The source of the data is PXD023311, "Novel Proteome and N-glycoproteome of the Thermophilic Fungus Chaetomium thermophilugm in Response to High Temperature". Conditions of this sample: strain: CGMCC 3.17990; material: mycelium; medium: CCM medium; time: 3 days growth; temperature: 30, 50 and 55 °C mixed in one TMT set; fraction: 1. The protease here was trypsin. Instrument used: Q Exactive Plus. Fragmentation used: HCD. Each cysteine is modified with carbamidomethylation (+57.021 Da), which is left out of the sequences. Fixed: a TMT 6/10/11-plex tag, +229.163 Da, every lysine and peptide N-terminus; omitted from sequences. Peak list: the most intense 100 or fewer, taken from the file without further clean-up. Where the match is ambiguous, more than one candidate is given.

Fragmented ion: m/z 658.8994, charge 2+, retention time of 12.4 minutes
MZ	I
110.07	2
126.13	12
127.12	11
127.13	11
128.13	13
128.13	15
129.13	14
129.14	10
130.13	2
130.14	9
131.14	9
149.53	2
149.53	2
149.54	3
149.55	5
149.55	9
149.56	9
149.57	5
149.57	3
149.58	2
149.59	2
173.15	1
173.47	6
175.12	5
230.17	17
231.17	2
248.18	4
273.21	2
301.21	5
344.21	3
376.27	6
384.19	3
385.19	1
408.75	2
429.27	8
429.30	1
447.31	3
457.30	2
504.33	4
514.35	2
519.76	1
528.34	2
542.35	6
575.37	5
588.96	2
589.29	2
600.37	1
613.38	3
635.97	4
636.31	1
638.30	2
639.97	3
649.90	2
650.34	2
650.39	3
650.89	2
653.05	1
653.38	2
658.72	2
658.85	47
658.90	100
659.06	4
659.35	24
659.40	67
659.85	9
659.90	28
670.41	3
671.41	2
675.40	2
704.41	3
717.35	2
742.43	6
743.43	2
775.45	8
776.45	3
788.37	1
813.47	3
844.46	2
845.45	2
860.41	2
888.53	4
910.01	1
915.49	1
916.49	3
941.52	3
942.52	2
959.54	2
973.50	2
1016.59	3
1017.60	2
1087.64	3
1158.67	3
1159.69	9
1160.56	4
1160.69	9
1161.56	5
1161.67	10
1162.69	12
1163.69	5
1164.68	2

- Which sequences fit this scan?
  AQIAEAQK
Probability correct: 99%

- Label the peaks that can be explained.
    376.27 y(1)
  504.33 y(2)
  575.37 y(3)
  704.41 y(4)
  775.45 y(5)
  888.53 y(6)
  1016.59 y(7)
  301.21 b(1)
  429.27 b(2)
  542.35 b(3)
  613.38 b(4)
  742.43 b(5)
  813.47 b(6)
  941.52 b(7)
  273.21 a(1)
  514.35 a(3)
  649.90 parent-H2O^2
  658.90 parent^2
  230.17 intact tag
  126.13 reporter ion
  127.12 reporter ion
  127.13 reporter ion
  128.13 reporter ion
  128.13 reporter ion
  129.13 reporter ion
  129.14 reporter ion
  130.13 reporter ion
  130.14 reporter ion
  131.14 reporter ion
  231.17 intact tag M+1
  659.40 parent^2 M+1
  659.90 parent^2 M+2
  743.43 b(5) M+1
  776.45 y(5) M+1
  942.52 b(7) M+1
  1017.60 y(7) M+1

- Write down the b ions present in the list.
  b1, b2, b3, b4, b5, b6 and b7.

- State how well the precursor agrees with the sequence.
  The theoretical value, m/z 658.9005, yields a relative error of -1.7 ppm.

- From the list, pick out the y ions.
  y1, y2, y3, y4, y5, y6 and y7.

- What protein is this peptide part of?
  ATP synthase subunit delta, mitochondrial (CTHT_0024170, G0S5B0, Chaetomium thermophilum), residues 129 to 136.